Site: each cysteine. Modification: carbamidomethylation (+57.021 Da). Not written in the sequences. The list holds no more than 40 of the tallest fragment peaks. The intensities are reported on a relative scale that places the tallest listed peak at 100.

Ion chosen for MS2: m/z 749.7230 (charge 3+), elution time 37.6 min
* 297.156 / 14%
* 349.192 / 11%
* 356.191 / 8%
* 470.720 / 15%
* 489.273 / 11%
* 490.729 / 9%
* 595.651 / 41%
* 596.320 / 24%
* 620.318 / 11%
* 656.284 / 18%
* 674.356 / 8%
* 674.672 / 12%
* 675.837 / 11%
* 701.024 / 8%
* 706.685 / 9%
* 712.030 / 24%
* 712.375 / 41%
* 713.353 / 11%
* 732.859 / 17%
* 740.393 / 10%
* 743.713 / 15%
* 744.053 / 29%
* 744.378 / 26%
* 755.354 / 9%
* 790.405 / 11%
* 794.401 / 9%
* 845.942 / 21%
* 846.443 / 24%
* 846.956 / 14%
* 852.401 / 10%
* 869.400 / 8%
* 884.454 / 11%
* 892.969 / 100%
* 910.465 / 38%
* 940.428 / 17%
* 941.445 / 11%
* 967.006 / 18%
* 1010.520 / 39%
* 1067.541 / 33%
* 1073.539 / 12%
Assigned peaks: 490.729 is y8^2+ | 675.837 is y11^2+ | 732.859 is y12^2+ | 845.942 is y14^2+ | 910.465 is y15^2+ | 967.006 is y16^2+ | 1010.520 is y17^2+ | 1067.541 is y18^2+ | 712.030 is y18^3+ | 297.156 is b3-H2O | 744.053 is precursor-NH3^3+ | 846.443 is y14^2+ iso1
Putative IDs:
#1 INSLEILNKLEEKDMQSSR (fairly high)
Calculated monoisotopic mass: 2246.1576 Da
Explained intensity: 36%
Backbone bonds with an ion: 8 of 18
Measured neutral mass: 2246.147 Da
Order not fixed by the main ion series: K9-E11, E12-R19

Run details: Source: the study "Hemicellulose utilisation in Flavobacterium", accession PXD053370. Organism: Flavobacterium sp. F52. The sample: strain: DSM2064 (UW101); material: whole cells; medium: minimal A medium with glucose. The proteins underwent trypsin digestion. Spectrometer: Orbitrap Fusion.